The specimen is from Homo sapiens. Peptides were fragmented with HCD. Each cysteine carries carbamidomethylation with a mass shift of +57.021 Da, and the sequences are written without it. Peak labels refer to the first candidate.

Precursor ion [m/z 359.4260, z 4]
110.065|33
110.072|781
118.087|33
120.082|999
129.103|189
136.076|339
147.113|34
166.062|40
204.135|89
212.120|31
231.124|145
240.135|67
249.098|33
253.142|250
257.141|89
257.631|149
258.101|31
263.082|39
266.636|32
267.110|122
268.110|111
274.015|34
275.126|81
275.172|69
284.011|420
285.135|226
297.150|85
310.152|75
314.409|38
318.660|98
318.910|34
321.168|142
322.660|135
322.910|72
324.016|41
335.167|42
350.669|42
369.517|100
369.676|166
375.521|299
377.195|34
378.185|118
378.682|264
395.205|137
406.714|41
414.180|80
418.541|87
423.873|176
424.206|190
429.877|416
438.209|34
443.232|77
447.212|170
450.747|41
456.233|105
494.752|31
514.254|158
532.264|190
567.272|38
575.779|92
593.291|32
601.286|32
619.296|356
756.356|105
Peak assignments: H immonium 110.072, F immonium 120.082, Y immonium 136.076, int. HE-H2O 249.098, a2 257.141, y4++ 266.636, int. HE 267.110, int. HH 275.126, b2 285.135, y5++ 310.152, y10++++ 322.660, y10++++ isotope 322.910, y6-H2O++ 369.676, y3-H2O 377.195, y6++ 378.682, y3 395.205, b3 414.180, b10+++ 418.541, y10+++ 429.877, y7-H2O++ 438.209, y7++ 447.212, y4-H2O 514.254, y4 532.264, y9-NH3++ 567.272, y9++ 575.779, y5-H2O 601.286, y5 619.296, y6 756.356
Likeliest peptide: FHEKHHSHRGY [0.99]
Modified residues: none; Elemental formula: C64H87N23O16; Precursor mass error: +3.3 ppm; Intensity explained: 60%; Backbone bonds with an ion: 9 of 10; Neutral mass: 1433.675 Da; Stretches of unproven order: R9-G10